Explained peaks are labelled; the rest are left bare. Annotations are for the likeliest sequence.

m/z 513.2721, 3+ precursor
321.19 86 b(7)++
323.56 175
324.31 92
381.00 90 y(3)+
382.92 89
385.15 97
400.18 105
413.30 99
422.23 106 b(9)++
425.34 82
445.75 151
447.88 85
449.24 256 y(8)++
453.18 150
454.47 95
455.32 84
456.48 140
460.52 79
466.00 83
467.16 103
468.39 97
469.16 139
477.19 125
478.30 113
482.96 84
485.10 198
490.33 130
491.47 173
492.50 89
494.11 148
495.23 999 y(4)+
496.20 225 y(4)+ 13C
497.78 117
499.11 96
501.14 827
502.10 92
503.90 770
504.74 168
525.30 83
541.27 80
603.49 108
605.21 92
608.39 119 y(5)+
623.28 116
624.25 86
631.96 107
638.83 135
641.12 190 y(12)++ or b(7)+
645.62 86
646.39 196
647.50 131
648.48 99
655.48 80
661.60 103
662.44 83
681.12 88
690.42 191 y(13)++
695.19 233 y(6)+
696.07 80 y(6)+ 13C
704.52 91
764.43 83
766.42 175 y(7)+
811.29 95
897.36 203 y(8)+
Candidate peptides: {"GTVANVVMASLNAYK": "99%"}
Mass error: -1.7 ppm
Explained intensity: 30%
Measured neutral mass: 1536.794 Da

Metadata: Protein cleavage by trypsin. The peptide ions were fragmented by CID; the mass spectrometer was LTQ Orbitrap Velos. Fragments were measured at unit resolution, so match them within 0.5 m/z.